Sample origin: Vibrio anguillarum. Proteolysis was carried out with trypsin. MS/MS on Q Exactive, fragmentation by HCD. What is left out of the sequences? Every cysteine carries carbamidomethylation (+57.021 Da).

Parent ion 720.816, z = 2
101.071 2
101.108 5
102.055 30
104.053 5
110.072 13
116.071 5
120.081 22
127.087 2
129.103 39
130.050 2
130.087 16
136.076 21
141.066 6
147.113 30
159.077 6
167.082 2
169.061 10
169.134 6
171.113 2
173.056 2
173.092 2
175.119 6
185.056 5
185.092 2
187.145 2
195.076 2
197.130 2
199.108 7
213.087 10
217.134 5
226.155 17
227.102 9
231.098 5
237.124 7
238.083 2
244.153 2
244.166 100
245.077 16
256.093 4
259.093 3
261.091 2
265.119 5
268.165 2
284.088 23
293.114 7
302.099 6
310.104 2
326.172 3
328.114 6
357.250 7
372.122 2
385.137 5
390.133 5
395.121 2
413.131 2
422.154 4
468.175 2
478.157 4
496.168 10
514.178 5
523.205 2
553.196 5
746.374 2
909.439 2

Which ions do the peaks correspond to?
y1 +K at 147.113; y2 +P at 244.166; y3 +I at 357.250; y6 +EEM at 746.374; y7 +Y at 909.439; b3 +EGD at 302.099; y1-H2O at 129.103; y1-NH3 at 130.087; y2-H2O at 226.155; b2-H2O at 169.061; b3-H2O at 284.088; b4-H2O at 413.131; b5-H2O at 514.178; a1 at 102.055; a2 at 159.077; internal-GD at 173.056; internal-ET-H2O at 213.087; internal-ET at 231.098; internal-TY-CO at 237.124; internal-DE at 245.077; internal-EE at 259.093; internal-EM at 261.091; internal-TY at 265.119; internal-YE at 293.114; internal-EEM-H2O at 372.122; internal-EEM at 390.133; internal-YEE at 422.154; internal-ETYE at 523.205; internal-YEEM at 553.196; imm K at 101.108; imm M at 104.053; imm Y at 136.076

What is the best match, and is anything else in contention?
EGDETYEEMIPK
Confidence: 99%

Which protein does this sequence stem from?
DNA-directed RNA polymerase subunit beta' (rpoC, A0A191W0Z3), residues 1180 to 1191.